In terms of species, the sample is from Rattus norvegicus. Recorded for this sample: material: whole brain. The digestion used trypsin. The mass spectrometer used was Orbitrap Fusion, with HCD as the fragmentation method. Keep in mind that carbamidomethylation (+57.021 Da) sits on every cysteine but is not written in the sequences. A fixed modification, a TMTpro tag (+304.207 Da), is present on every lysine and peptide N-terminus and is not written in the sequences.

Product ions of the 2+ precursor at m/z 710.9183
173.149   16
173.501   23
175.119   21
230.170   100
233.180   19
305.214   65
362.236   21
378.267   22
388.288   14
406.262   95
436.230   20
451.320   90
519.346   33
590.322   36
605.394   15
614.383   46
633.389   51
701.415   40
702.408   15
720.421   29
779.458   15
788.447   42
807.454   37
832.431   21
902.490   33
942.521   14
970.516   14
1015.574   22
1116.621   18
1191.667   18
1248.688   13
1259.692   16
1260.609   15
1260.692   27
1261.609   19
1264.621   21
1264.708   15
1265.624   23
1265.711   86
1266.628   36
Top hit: TLNSSYK
Conf.: very high
Not ruled out: none in contention
Chemical formula: C51[13C]14H107N11[15N]4O19
Monoisotopic mass: 1419.8219 Da
Precursor mass error: +0.1 ppm
Intensity explained: 53%
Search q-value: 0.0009
Measured neutral mass: 1419.822 Da
Residues the ladder does not order: none
Peak labels:
305.214	tag ion
378.267	a1
406.262	b1
451.320	y1
519.346	b2
605.394	a3
614.383	y2
633.389	b3
701.415	y3
702.408	parent-NH3²⁺
720.421	b4
779.458	a5
788.447	y4
807.454	b5
902.490	y5
942.521	a6
970.516	b6
1015.574	y6